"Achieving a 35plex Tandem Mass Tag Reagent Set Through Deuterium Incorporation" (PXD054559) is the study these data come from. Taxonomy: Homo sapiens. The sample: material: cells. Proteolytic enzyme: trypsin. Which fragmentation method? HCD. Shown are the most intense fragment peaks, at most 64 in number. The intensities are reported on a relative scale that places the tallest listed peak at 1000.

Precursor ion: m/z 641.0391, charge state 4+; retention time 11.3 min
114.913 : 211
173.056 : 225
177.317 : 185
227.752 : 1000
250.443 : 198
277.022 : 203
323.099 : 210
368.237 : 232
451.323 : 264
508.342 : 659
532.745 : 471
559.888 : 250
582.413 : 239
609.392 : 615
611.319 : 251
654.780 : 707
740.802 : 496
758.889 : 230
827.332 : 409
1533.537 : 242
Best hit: (tmtpro)-ERDEDDEDGDGDGDGATGK(tmtpro)
Confidence: fairly high, 90%
Other possibilities: nothing close
Molecular formula: C88[13C]14H159N25[15N]4O47 | Calculated mass: 2560.1294 Da | Backbone bonds with an ion: 6 of 18 | Species: Homo sapiens | Observed mass: 2560.127 Da
Fragment annotation:
451.323: y1 +K(tmtpro)
508.342: y2 +G
609.392: y3 +T
532.745: b6^2
654.780: b8^2 +ED
740.802: b10^2 +GD
173.056: DG internal